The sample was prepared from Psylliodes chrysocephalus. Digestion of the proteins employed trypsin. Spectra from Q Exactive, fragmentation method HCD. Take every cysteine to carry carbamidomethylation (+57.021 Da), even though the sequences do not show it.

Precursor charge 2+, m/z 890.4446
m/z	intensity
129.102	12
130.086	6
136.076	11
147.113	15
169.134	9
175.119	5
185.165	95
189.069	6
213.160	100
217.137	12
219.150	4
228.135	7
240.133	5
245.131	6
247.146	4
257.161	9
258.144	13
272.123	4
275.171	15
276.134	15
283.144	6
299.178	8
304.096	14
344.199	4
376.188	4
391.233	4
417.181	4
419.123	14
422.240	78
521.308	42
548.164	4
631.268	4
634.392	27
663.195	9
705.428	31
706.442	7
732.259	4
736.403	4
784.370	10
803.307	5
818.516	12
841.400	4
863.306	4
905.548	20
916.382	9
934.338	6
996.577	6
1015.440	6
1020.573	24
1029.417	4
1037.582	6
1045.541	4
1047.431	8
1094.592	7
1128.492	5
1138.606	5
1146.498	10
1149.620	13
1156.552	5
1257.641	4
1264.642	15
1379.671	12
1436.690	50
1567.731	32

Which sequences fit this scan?
1) VLMGDDEDSLALVFQK (confidence 0.99)

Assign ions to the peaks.
129.102 -> y1-H2O+, 130.086 -> y1-NH3+, 147.113 -> y1+, 185.165 -> a2+, 189.069 -> int(MG), 213.160 -> b2+, 217.137 -> int(LM-CO), 219.150 -> int(VF-CO), 245.131 -> int(LM), 247.146 -> int(VF), 257.161 -> y2-H2O+, 258.144 -> y2-NH3+, 275.171 -> y2+, 276.134 -> int(FQ), 304.096 -> int(MGD), 344.199 -> b3+, 417.181 -> int(LMGD), 419.123 -> int(MGDD), 422.240 -> y3+, 521.308 -> y4+, 634.392 -> y5+, 705.428 -> y6+, 784.370 -> y14++, 818.516 -> y7+, 905.548 -> y8+, 1020.573 -> y9+, 1128.492 -> b11-H2O+, 1146.498 -> b11+, 1149.620 -> y10+, 1264.642 -> y11+, 1379.671 -> y12+, 1436.690 -> y13+, 1567.731 -> y14+

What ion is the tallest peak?
m/z 213.160 is assigned as b2+, that is, the first 2 residues (VL), charge 1+.

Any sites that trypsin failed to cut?
Missed cleavages: none.

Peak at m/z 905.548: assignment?
What appears at m/z 905.548 is y8+, namely the last 8 residues (SLALVFQK), charge 1+.

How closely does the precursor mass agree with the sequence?
The theoretical value, m/z 890.4453, yields a relative error of -0.8 ppm.